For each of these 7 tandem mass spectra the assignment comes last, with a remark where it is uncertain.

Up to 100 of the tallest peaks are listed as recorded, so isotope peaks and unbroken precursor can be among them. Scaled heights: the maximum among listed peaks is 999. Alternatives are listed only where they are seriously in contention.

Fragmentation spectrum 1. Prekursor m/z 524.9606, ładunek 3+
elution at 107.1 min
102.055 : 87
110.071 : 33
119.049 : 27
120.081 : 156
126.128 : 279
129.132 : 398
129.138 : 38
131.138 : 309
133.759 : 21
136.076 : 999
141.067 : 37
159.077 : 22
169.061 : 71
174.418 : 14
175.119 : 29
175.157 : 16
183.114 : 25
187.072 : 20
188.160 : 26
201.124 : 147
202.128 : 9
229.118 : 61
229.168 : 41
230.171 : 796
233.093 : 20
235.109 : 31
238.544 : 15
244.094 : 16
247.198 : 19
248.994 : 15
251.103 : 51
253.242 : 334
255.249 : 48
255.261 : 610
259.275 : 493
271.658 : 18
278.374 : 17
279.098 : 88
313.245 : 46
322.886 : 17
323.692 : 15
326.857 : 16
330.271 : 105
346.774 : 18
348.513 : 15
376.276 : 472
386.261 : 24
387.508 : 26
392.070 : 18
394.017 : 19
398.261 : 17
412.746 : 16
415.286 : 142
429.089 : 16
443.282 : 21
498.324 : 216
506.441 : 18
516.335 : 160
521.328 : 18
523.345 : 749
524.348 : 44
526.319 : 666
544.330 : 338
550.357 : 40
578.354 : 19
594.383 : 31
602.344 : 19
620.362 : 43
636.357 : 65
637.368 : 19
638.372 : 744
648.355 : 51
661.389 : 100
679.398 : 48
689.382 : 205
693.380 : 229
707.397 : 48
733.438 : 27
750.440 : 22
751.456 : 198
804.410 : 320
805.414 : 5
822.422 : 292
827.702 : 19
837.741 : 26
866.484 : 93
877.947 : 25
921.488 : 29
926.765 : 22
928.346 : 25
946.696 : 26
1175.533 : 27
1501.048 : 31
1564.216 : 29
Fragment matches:
376.276 → y1 +K(tmt)
523.345 → y2 +F
638.372 → y3 +D
751.456 → y4 +L
866.484 → y5 +D
187.072 → b2 +EG
544.330 → b3 +K(tmt)
707.397 → b4 +Y
822.422 → b5 +D
620.362 → y3-H2O
169.061 → b2-H2O
689.382 → b4-H2O
804.410 → b5-H2O
102.055 → a1
159.077 → a2
516.335 → a3
679.398 → a4
201.124 → int(DL-CO)
229.118 → int(DL)
251.103 → int(YD-CO)
279.098 → int(YD)
415.286 → int(GK(tmt))
521.328 → int(K(tmt)Y)
578.354 → int(GK(tmt)Y)
636.357 → int(K(tmt)YD)
693.380 → int(GK(tmt)YD)
120.081 → immonium F
136.076 → immonium Y
230.171 → intact tag
126.128 → reporter ion
129.132 → reporter ion
129.138 → reporter ion
131.138 → reporter ion
202.128 → int(DL-CO) isotope
524.348 → y2 isotope
805.414 → b5-H2O isotope
Potential peptides:
- EGK(tmt)YDLDFK(tmt), probability 99%
Chemical formula: C67[13C]8H115N13[15N]2O21; Backbone bonds with an ion: 7 of 8

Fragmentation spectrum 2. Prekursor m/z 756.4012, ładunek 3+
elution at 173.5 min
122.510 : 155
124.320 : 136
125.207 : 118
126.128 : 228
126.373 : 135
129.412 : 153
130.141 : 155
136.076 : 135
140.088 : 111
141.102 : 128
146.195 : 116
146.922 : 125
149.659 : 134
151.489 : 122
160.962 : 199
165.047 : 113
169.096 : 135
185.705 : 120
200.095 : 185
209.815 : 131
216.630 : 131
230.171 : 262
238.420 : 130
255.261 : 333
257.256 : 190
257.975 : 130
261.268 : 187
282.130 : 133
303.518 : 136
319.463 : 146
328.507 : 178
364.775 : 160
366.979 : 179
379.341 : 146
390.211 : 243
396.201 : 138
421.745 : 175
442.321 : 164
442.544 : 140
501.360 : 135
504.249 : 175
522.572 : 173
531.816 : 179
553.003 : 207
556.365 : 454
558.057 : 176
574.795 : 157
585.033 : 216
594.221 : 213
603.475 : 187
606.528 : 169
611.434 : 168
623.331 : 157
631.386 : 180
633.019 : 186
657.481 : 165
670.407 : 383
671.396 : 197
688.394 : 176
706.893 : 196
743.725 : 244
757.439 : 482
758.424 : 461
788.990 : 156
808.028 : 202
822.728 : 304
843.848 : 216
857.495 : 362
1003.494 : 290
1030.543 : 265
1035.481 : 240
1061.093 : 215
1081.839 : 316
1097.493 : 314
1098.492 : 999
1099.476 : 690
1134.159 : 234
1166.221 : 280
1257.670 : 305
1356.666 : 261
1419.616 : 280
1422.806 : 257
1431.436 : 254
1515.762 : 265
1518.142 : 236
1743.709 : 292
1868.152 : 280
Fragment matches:
390.211 → y3 +SQR
1097.493 → y9
442.321 → b2 +(tmt)-LV
556.365 → b3 +N
671.396 → b4 +N(deam)
758.424 → b5 +S
857.495 → b6 +V
136.076 → immonium Y
230.171 → intact tag
126.128 → reporter ion
130.141 → reporter ion
Potential peptides:
- (tmt)-LVNN(deam)SVITVPAYFNDSQR, probability 50%

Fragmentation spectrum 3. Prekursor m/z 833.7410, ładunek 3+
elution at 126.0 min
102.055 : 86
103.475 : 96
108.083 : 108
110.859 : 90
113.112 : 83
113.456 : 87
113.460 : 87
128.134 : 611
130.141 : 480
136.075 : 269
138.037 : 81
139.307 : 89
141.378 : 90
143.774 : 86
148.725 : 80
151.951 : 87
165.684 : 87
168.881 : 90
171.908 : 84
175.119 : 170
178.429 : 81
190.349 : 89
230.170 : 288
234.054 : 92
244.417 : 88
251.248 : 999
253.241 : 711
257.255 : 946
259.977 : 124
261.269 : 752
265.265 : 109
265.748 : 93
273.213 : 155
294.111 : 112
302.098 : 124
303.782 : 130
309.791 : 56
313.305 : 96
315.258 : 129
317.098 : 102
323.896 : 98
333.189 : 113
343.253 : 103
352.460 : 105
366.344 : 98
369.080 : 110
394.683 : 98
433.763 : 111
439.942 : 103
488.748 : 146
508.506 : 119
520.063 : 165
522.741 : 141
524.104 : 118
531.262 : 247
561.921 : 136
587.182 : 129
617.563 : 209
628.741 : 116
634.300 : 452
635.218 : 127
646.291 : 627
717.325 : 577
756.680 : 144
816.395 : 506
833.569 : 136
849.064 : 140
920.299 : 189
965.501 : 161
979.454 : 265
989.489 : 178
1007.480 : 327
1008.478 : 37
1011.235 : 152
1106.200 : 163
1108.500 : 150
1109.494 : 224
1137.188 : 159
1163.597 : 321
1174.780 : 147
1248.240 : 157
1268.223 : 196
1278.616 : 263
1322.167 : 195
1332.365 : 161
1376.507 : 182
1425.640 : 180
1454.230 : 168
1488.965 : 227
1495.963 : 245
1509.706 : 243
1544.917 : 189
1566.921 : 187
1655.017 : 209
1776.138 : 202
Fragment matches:
175.119 → y1 +R
634.300 → y5
1163.597 → y8 +GK(tmt)D
1278.616 → y9 +N(deam)
531.262 → b3 +(tmt)-DAD
646.291 → b4 +D
717.325 → b5 +A
816.395 → b6 +V
979.454 → b7 +Y
1108.500 → b8 +E
302.098 → int(ADD)
102.055 → immonium E
136.075 → immonium Y
230.170 → intact tag
128.134 → reporter ion
130.141 → reporter ion
Potential peptides:
- (tmt)-DADDAVYELN(deam)GK(tmt)DLC(cam)GER, probability 90%
Chemical formula: C99[13C]8H169N25[15N]2O39S; Backbone bonds with an ion: 10 of 17

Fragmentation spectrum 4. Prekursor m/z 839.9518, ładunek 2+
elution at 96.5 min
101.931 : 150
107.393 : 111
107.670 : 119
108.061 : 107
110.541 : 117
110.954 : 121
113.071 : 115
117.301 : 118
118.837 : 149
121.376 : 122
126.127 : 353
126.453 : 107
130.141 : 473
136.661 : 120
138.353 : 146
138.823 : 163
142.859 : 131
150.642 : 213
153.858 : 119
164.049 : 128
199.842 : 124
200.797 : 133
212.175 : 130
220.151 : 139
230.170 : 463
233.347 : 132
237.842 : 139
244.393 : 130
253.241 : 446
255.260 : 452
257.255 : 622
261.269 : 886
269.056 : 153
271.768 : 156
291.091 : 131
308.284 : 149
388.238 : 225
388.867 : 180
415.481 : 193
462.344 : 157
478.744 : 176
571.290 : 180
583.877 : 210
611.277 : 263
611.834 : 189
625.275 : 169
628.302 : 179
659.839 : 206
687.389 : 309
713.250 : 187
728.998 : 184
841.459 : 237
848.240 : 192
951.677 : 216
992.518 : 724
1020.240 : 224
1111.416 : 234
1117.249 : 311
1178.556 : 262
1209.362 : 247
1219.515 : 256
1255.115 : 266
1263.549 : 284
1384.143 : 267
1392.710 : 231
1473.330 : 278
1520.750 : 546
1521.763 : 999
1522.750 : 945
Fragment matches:
571.290 → y5
628.302 → y6 +G
992.518 → y10
1392.710 → y14
388.238 → b2 +(tmt)-GT
687.389 → b5 +LGE
611.277 → y6-NH3
230.170 → intact tag
126.127 → reporter ion
130.141 → reporter ion
Potential peptides:
- (tmt)-GTLGEPGPLGPP(ox)GER, probability 35%

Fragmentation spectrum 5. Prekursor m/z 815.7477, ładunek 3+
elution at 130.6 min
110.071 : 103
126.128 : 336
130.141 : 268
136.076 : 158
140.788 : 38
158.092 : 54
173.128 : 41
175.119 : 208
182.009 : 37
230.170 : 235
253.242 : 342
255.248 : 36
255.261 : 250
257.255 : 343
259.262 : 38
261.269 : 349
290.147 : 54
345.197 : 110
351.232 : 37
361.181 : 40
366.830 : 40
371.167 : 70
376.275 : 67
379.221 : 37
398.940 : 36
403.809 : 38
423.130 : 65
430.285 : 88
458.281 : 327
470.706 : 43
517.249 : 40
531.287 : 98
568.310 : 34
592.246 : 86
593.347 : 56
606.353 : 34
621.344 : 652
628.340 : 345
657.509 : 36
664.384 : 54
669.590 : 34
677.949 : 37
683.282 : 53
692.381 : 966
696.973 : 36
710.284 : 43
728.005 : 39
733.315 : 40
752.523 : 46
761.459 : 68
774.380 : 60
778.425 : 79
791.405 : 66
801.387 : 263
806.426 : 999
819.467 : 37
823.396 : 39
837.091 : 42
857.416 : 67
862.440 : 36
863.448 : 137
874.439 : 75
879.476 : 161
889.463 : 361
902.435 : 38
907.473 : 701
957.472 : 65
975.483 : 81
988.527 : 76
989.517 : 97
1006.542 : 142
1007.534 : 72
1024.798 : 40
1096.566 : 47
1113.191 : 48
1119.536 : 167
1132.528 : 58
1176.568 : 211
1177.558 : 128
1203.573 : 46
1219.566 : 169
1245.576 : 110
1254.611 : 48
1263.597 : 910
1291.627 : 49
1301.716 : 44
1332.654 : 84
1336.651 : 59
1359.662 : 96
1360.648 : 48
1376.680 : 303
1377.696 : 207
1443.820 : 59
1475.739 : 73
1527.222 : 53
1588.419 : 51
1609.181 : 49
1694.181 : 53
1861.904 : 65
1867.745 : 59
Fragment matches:
175.119 → y1 +R
290.147 → y2 +D
361.181 → y3 +A
531.287 → y5 +GI
628.340 → y6 +P
791.405 → y7 +Y
345.197 → b1 +(tmt)-D
458.281 → b2 +L
621.344 → b3 +Y
692.381 → b4 +A
806.426 → b5 +N
907.473 → b6 +T
1006.542 → b7 +V
158.092 → y1-NH3
774.380 → y7-NH3
889.463 → b6-H2O
988.527 → b7-H2O
989.517 → b7-NH3
430.285 → a2
593.347 → a3
664.384 → a4
778.425 → a5
879.476 → a6
136.076 → immonium Y
230.170 → intact tag
126.128 → reporter ion
130.141 → reporter ion
Potential peptides:
- (tmt)-DLYANTVLSGGTTMYPGIADR via the M+1 peak, probability 80%
- (tmt)-DLYANTVLSGGTTMFP(ox)GIADR via the M+1 peak, probability 10%

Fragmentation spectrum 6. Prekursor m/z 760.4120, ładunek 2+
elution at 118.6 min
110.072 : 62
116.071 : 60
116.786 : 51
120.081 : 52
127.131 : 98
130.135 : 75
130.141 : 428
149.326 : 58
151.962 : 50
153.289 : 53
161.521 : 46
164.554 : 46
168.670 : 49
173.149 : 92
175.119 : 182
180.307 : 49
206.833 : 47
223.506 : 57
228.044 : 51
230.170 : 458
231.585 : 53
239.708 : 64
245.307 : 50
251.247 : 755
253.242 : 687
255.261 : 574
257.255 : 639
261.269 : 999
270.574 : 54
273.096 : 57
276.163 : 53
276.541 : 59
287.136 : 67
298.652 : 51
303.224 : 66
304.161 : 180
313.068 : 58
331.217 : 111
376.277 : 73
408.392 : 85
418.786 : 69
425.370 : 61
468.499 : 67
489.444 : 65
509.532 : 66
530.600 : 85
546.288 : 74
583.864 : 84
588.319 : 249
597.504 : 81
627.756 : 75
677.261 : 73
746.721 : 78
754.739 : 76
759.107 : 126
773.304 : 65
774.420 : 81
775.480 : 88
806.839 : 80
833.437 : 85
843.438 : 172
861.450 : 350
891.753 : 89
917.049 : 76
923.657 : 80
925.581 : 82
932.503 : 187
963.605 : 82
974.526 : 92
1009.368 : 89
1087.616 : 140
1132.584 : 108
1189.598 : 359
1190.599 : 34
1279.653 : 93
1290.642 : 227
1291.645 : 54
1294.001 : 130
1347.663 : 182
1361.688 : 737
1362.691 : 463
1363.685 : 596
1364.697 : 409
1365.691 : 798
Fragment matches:
175.119 → y1 +R
304.161 → y2 +E
546.288 → y4 +LE
833.437 → y7 +SSI
932.503 → y8 +V
1132.584 → y10 +AE
1189.598 → y11 +G
331.217 → b1 +(tmt)-T
588.319 → b4 +GAE
774.420 → b6 +VS
861.450 → b7 +S
974.526 → b8 +I
1087.616 → b9 +L
287.136 → y2-NH3
843.438 → b7-H2O
303.224 → a1
230.170 → intact tag
127.131 → reporter ion
130.135 → reporter ion
130.141 → reporter ion
1190.599 → y11 isotope
Potential peptides:
- (tmt)-TGAEVSSILEER, probability 99%
Chemical formula: C61[13C]4H111N16[15N]O24; Backbone bonds with an ion: 10 of 11; Specificity: one end was not made by the enzyme

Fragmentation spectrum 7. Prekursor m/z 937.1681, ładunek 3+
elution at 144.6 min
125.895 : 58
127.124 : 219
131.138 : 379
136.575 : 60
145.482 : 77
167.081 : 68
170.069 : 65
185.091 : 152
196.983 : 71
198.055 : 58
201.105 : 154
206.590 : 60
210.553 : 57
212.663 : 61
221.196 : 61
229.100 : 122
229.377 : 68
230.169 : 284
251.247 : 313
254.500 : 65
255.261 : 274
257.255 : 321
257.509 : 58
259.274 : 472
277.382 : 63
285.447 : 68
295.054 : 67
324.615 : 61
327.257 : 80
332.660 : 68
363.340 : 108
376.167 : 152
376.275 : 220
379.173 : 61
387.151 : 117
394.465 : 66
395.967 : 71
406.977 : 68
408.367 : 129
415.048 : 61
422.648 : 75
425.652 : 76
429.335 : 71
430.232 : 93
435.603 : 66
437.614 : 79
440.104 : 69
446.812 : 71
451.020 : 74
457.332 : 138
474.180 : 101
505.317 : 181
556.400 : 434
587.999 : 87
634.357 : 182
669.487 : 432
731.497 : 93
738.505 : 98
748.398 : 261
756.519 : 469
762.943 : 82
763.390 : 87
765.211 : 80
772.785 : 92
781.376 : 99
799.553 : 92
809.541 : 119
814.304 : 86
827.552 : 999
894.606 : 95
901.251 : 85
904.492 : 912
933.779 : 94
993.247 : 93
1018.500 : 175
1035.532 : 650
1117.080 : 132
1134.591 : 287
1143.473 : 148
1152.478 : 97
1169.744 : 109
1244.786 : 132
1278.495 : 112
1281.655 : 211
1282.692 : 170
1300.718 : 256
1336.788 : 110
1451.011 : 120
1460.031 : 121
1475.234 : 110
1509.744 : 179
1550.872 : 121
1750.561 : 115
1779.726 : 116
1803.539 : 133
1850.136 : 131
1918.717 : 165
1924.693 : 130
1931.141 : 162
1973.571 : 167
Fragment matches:
376.275 → y1 +K(tmt)
505.317 → y2 +E
634.357 → y3 +E
748.398 → y4 +N
904.492 → y6 +GV
1035.532 → y7 +M
1134.591 → y8 +V
1281.655 → y9 +F
1509.744 → y11 +PM
457.332 → b2 +K(tmt)V
556.400 → b3 +V
669.487 → b4 +I
756.519 → b5 +S
827.552 → b6 +A
1300.718 → b11
1018.500 → y7-NH3
738.505 → b5-H2O
809.541 → b6-H2O
429.335 → a2
799.553 → a6
167.081 → int(PS-H2O)
185.091 → int(PS)
201.105 → int(PM-CO)
229.100 → int(PM)
376.167 → int(PMF)
387.151 → int(PSSD)
474.180 → int(PSSDS)
230.169 → intact tag
127.124 → reporter ion
131.138 → reporter ion
Potential peptides:
- K(tmt)VVISAPSSDSPMFVMGVNEEK(tmt), probability 99%
Chemical formula: C118[13C]8H207N27[15N]2O38S2; Backbone bonds with an ion: 14 of 21

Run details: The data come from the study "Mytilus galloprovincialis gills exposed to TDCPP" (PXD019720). Sample from Mytilus galloprovincialis. The peptides result from digestion with trypsin. Note that the instrument was LTQ Orbitrap Elite.